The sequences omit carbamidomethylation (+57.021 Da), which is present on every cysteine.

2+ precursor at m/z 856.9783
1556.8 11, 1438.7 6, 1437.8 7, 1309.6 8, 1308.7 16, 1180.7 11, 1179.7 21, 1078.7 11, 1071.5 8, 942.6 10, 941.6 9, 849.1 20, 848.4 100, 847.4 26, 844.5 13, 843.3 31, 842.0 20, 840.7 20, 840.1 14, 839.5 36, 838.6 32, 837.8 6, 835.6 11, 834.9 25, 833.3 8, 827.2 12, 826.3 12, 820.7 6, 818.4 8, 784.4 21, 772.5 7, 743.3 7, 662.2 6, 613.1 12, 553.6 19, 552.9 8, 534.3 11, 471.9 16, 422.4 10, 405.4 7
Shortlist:
* R[+6.0201]LEETHAVYLVASGR[+6.0201], 0.99
Modifications: a heavy SILAC label on R1 and a heavy SILAC label on R15
Elemental formula: C62[13C]12H121N23O23
Theoretical neutral mass: 1711.9408 Da
Precursor mass error: +0.7 ppm
Share of listed intensity explained: 44%
Bond coverage: 8 of 14
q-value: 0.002
From protein: Aspartate aminotransferase, cytoplasmic (AAT2, P23542)
Order not shown by the fragments: R1-L2, L10-R15
Ions assigned: 941.6 (y9) | 1078.7 (y10) | 1179.7 (y11) | 1308.7 (y12) | 1437.8 (y13) | 405.4 (b3) | 534.3 (b4) | 772.5 (b6) | 843.3 (b7) | 422.4 (b7(2+)) | 942.6 (b8) | 553.6 (b9(2+)) | 848.4 (p-18(2+)) | 1180.7 (y11 isotope) | 1309.6 (y12 isotope) | 1438.7 (y13 isotope)

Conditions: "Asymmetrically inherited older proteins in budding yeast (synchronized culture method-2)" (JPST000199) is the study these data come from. The sample originates from Saccharomyces cerevisiae. The sample: run type: fraction series; material: mother cells; time: one synchronized cell cycle from virgin G1 cells; fraction: 16. Protease: trypsin. Data acquired on LTQ Orbitrap. Fragment tolerance: 0.5 m/z.